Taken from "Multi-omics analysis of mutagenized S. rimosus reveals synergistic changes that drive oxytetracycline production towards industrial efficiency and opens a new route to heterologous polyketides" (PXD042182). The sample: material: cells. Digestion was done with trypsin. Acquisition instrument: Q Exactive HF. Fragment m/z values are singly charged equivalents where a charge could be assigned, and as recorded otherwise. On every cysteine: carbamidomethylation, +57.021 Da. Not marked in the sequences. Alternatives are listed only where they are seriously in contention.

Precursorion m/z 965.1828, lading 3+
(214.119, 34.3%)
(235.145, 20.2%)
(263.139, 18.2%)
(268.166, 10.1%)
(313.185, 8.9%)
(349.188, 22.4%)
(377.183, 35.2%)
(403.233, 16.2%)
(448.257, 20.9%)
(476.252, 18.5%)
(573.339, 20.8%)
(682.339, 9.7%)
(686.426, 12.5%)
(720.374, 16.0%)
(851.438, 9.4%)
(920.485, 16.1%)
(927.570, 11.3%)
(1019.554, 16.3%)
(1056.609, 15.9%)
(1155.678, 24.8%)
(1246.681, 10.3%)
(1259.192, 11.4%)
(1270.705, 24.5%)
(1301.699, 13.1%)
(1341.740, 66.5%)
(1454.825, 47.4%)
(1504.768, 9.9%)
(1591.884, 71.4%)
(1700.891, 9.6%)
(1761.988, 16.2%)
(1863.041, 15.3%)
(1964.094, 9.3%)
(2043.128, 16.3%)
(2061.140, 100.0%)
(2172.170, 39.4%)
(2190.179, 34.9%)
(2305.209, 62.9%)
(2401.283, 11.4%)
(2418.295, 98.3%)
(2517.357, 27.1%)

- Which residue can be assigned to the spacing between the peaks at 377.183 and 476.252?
  Observed 99.069, residue mass 99.068, matched to valine (V).

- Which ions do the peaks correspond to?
  y3 403.233 | y5 573.339 | y6 686.426 | y8 927.570 | y9 1056.609 | y10 1155.678 | y11 1270.705 | y12 1341.740 | y13 1454.825 | y14 1591.884 | y16 1761.988 | y17 1863.041 | y18 1964.094 | y19 2061.140 | y20 2190.179 | y21 2305.209 | y22 2418.295 | y23 2517.357 | y23²⁺ 1259.192 | b3 214.119 | b4 377.183 | b5 476.252 | y19-H2O 2043.128 | y20-H2O 2172.170 | y22-NH3 2401.283 | a4 349.188 | a5 448.257 | int VY-CO 235.145 | int VY 263.139

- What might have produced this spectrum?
  GGVYVLDEPTTGLHLADVEQLLGLLDR
Assignment confidence: confident, 99%

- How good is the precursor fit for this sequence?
  The theoretical value, m/z 965.1817, yields a relative error of +1.1 ppm.